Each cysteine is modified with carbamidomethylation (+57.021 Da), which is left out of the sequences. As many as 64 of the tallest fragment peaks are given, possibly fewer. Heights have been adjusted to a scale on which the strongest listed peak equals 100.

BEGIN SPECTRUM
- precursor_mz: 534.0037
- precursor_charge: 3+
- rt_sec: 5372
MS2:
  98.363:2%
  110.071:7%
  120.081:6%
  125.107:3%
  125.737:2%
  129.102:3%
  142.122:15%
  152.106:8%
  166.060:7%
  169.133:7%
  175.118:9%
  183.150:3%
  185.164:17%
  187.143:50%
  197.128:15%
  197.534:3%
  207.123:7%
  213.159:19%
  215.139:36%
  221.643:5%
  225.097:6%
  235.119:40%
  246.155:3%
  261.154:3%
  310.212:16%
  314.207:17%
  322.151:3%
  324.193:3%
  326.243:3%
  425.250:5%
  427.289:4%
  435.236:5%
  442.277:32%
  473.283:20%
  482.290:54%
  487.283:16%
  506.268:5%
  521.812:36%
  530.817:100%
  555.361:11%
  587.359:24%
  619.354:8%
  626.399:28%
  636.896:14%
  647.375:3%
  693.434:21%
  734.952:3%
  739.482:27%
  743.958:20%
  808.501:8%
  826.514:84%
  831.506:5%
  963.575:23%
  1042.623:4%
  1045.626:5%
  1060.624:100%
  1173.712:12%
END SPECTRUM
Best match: LTLVLPHSLALPVAR (almost certain, 99%)
Modified residues: none
Chemical formula: C75H130N20O18
Calculated monoisotopic mass: 1598.9872 Da
Intensity explained: 91%
Cleavages seen: 13 of 14
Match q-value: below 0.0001
Source protein: Bacterial alpha-2-macroglobulin MG10 domain-containing protein (TGME49_215910, A0A125YHY7)
Location: 474-488
Taxon: Toxoplasma gondii
Observed mass: 1598.989 Da
Order not fixed by the main ion series: P12-V13
Interpreted peaks:
175.12,y1
246.16,y2
442.28,y4
221.64,y4^2+
555.36,y5
626.40,y6
739.48,y7
826.51,y8
963.58,y9
482.29,y9^2+
1060.62,y10
530.82,y10^2+
1173.71,y11
587.36,y11^2+
636.90,y12^2+
693.43,y13^2+
743.96,y14^2+
215.14,b2
427.29,b4
425.25,y4-NH3
808.50,y8-H2O
473.28,y9-H2O^2+
1042.62,y10-H2O
521.81,y10-H2O^2+
734.95,y14-H2O^2+
197.13,b2-H2O
310.21,b3-H2O
187.14,a2
185.16,internal LV-CO
207.12,internal PH-CO
213.16,internal LV
225.10,internal HS
235.12,internal PH
314.21,internal TLV
322.15,internal PHS
326.24,internal LVL
435.24,internal LPHS
506.27,internal PHSLA
619.35,internal PHSLAL
110.07,imm. H

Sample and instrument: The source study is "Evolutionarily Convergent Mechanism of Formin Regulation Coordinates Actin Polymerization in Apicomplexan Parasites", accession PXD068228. The origin of the sample is Toxoplasma gondii ME49. Sample conditions: strain: ME49; extract: in-gel tryptic digest. Digested with trypsin. The data come from Orbitrap Eclipse.